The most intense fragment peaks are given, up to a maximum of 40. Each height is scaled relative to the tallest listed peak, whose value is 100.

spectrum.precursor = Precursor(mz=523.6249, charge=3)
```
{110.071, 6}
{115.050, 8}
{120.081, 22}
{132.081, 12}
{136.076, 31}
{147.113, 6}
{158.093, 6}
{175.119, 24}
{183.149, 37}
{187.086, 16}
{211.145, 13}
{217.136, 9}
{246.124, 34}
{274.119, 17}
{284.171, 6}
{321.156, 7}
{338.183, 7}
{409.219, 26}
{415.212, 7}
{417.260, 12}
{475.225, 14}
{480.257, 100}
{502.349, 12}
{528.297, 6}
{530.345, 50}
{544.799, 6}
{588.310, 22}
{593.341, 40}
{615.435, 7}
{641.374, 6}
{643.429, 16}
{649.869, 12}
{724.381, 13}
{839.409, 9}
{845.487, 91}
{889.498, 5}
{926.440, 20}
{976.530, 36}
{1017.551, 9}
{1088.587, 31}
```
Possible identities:
* R[Methyl]LFVISDMIAAYR [0.65]
* other [0.35]
Neutral mass: 1567.853 Da
Fragment matches: 480.257 (y4) | 845.487 (b7) | 530.345 (b4) | 593.341 (y5) | 976.530 (b8) | 136.076 (imm Y) | 409.219 (y3) | 175.119 (y1) | 120.081 (imm F) | 926.440 (y8) | 643.429 (b5) | 724.381 (y6) | 502.349 (a4) | 839.409 (y7) | 615.435 (a5) | 321.156 (y2-NH3) | 338.183 (y2) | 158.093 (y1-NH3)

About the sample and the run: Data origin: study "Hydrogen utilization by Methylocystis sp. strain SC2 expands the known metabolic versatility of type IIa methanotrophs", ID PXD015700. Source organism: Methylocystis hydrogenophila. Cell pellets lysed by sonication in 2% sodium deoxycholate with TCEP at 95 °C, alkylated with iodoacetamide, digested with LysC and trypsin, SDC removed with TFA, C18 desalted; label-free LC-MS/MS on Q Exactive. Protease used: trypsin. The instrument was Q Exactive.